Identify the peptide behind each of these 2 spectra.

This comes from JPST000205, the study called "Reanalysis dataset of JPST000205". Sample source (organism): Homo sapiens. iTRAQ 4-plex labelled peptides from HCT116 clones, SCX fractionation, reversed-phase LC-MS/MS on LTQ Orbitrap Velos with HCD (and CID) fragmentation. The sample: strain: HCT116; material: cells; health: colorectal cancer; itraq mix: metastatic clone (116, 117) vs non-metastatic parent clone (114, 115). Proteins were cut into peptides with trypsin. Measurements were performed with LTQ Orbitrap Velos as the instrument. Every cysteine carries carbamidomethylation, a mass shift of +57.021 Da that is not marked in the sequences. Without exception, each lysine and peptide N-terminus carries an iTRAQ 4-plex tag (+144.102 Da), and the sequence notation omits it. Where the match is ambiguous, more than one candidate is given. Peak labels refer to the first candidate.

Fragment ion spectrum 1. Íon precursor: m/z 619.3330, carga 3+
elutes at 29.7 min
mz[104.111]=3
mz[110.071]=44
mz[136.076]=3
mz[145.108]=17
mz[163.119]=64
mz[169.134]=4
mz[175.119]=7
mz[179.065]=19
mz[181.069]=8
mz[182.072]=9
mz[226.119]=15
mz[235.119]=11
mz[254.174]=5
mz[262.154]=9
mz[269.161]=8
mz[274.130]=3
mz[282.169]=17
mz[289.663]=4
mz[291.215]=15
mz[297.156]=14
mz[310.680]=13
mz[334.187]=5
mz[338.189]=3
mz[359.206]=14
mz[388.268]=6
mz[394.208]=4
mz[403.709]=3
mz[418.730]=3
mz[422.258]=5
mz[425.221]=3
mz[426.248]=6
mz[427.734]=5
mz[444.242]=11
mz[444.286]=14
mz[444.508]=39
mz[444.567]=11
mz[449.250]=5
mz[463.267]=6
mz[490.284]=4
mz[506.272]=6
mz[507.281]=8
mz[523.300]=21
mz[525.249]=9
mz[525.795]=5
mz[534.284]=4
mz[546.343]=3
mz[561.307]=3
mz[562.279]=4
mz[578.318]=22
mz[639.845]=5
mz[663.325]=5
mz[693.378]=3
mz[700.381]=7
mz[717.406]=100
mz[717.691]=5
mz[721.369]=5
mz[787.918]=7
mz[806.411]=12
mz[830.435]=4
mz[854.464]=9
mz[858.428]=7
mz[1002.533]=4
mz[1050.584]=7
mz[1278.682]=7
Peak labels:
mz,ion
110.071,imm H
145.108,intact tag
175.119,y1+
226.119,internal PGA
235.119,internal HP
254.174,a1+
262.154,y5++
282.169,b1+
289.663,b5++
297.156,internal PGAA
310.680,y6++
334.187,internal PVH
338.189,b6++
359.206,y7++
394.208,internal PGAAP
403.709,b7++
425.221,internal PMPV
426.248,y4+
427.734,y8++
506.272,y5-NH3+
507.281,b4+
523.300,y5+
525.249,internal PGAAPM
525.795,y10++
562.279,internal PMPVH
578.318,b5+
639.845,y12++
700.381,y7-NH3+
717.406,y7+
787.918,y16++
806.411,b7+
854.464,y8+
1002.533,b9+
1050.584,y10+
1278.682,y12+
ID: HPGAAPMPVHPPPPGPR
How sure: confident, 98%
Explained intensity: 61%
Protein's organism: Homo sapiens

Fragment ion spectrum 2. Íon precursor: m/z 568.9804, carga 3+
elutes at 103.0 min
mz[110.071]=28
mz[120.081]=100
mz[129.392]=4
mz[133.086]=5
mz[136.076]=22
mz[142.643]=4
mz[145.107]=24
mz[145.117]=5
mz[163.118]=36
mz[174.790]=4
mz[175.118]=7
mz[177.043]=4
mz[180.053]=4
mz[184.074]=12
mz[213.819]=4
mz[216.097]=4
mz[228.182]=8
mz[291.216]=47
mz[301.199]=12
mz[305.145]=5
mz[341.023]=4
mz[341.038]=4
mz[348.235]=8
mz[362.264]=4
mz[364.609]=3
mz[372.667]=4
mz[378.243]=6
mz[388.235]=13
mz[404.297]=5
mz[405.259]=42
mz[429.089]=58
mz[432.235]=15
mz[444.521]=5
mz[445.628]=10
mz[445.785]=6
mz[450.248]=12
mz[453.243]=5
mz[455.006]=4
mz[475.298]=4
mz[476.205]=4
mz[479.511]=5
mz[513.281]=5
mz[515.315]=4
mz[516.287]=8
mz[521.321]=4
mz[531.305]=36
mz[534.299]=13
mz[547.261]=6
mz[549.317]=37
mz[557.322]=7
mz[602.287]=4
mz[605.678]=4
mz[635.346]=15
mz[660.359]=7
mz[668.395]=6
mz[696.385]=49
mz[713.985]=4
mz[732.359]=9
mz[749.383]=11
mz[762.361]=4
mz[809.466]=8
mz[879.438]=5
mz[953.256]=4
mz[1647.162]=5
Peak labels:
mz,ion
120.081,imm F
145.107,intact tag
216.097,internal NT
291.216,y1+
388.235,y2-NH3+
405.259,y2+
432.235,b3-H2O+
450.248,b3+
516.287,y3-H2O+
521.321,a4+
531.305,b4-H2O+
534.299,y3+
549.317,b4+
635.346,y4+
668.395,a5+
696.385,b5+
732.359,y5-NH3+
749.383,y5+
809.466,b6+
879.438,y6-NH3+
ID: AFSVFLFNTENK
How sure: confident, 98%
Explained intensity: 56%
Protein's organism: Homo sapiens